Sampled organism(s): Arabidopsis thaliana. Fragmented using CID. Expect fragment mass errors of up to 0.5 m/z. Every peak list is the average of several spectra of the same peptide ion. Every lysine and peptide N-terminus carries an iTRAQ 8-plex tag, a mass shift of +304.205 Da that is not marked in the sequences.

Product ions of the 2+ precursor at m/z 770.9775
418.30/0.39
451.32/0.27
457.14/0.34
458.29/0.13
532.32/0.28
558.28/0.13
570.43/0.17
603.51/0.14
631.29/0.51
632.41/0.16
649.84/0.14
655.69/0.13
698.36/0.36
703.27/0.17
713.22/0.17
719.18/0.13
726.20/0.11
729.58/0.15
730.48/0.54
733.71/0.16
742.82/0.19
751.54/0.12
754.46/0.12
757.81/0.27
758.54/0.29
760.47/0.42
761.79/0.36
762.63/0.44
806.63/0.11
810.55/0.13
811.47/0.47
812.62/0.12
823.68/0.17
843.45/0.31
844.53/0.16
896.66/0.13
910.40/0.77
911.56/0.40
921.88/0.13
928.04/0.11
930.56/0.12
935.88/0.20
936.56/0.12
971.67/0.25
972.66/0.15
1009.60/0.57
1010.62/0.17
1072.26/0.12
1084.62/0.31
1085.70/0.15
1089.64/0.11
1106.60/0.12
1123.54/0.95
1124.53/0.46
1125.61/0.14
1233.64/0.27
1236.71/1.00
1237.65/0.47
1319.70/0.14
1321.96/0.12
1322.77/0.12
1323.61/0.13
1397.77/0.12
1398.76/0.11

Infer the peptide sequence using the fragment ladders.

Charge 2+ and m/z 770.9775 put the neutral mass of the precursor at 1539.940 Da.

The y ions, taken from the C-terminus, build up from water plus a proton (19.018):
y? 457.14: +438.12 = a stretch of undetermined residues
y? 570.43: +113.29 = L/I
y? 698.36: +127.93 = Q
y? 811.47: +113.11 = L/I
y? 910.40: +98.93 = V
y? 1009.60: +99.20 = V
y? 1123.54: +113.94 = N
MH+ minus the last y ion: 417.41 = L/I with the terminal +304.21

Series: b; read from: N-terminus; start: a proton (1.007):
b1 418.30: +417.29 = L/I with the terminal +304.21
b2 532.32: +114.02 = N
b3 631.29: +98.97 = V
b4 730.48: +99.19 = V
b5 843.45: +112.97 = L/I
b6 971.67: +128.22 = Q
b7 1084.62: +112.95 = L/I
(MH+ - H2O) less the final b ion: 438.32 = a stretch of undetermined residues

The steps fix LNVVLQL(438.12 Da), where a mass stands for residues that they leave open. Mass does not tell L from I, so L stands for either.

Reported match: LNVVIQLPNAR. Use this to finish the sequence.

PNAR accounts for the 438.12 gap (calc. 438.234).
Calculated mass 1539.940 Da; observed 1539.940 Da.

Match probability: 99%
Marked peaks: y4+ at 457.14 | y5+ at 570.43 | y6+ at 698.36 | y7+ at 811.47 | y8+ at 910.40 | y9+ at 1009.60 | y10+ at 1123.54 | b1+ at 418.30 | b2+ at 532.32 | b3+ at 631.29 | b4+ at 730.48 | b5+ at 843.45 | b6+ at 971.67 | b7+ at 1084.62 | y10-NH3+ at 1106.60 | a3+ at 603.51 | precursor-H2O++ at 761.79 | y4+ M+1 at 458.29 | b3+ M+1 at 632.41 | y7+ M+1 at 812.62 | b5+ M+1 at 844.53 | y8+ M+1 at 911.56 | b6+ M+1 at 972.66 | y9+ M+1 at 1010.62 | b7+ M+1 at 1085.70 | y10+ M+1 at 1124.53